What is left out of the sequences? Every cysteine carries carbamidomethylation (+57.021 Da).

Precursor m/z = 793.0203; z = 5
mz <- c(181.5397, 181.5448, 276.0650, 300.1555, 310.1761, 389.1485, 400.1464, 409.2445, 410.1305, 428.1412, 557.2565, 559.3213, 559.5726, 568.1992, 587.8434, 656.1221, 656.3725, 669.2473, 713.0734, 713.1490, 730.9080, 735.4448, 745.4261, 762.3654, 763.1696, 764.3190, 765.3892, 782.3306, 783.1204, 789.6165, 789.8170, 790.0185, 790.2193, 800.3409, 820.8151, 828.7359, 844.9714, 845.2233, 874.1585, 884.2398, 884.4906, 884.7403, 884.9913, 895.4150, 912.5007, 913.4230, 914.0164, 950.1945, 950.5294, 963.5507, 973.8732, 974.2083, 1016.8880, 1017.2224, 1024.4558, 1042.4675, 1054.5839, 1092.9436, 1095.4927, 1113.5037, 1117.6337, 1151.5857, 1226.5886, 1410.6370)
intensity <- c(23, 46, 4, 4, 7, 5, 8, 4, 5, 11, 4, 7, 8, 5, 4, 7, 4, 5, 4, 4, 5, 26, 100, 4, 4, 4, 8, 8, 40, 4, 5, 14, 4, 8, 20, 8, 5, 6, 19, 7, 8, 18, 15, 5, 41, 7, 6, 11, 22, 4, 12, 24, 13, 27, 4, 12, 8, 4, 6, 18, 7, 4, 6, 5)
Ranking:
* DGN(-nh3)ASGTTLLEALDCILPPTRPTDKPLRLPLQDVYK - 35%
* anything else - 65%
What each peak is: 276.0650 -> int. DC | 300.1555 -> int. ALD | 310.1761 -> y(2) | 389.1485 -> int. LDC | 400.1464 -> a(5) | 409.2445 -> y(3) | 410.1305 -> b(5)-H2O | 428.1412 -> b(5) | 568.1992 -> b(7)-H2O | 669.2473 -> b(8)-H2O | 713.0734 -> y(18) 3+ | 735.4448 -> y(12) 2+ | 745.4261 -> y(19) 3+ | 782.3306 -> b(9)-H2O | 783.1204 -> y(20) 3+ | 789.6165 -> parent-NH3 5+ | 789.8170 -> parent-NH3 5+ M+1 | 790.0185 -> parent-NH3 5+ M+2 | 790.2193 -> parent-NH3 5+ M+3 | 800.3409 -> b(9) | 820.8151 -> y(21) 3+ | 874.1585 -> y(22) 3+ | 895.4150 -> b(10)-H2O | 912.5007 -> y(23) 3+ | 913.4230 -> b(10) | 950.1945 -> y(24) 3+ | 950.5294 -> y(24) 3+ M+1 | 973.8732 -> y(25) 3+ | 974.2083 -> y(25) 3+ M+1 | 1016.8880 -> y(26) 3+ | 1017.2224 -> y(26) 3+ M+1 | 1024.4558 -> b(11)-H2O | 1042.4675 -> b(11) | 1054.5839 -> y(27) 3+ | 1095.4927 -> b(12)-H2O | 1113.5037 -> b(12) | 1117.6337 -> y(19) 2+ | 1226.5886 -> b(13)

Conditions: Material from Homo sapiens was analysed. Recorded for this sample: strain: HCT116; material: cells; genotype: RPN11 biotin-TEV tagged knock-in; treatment: in situ SDA UV crosslinking. The peptides result from digestion with trypsin. Instrument = Orbitrap Eclipse.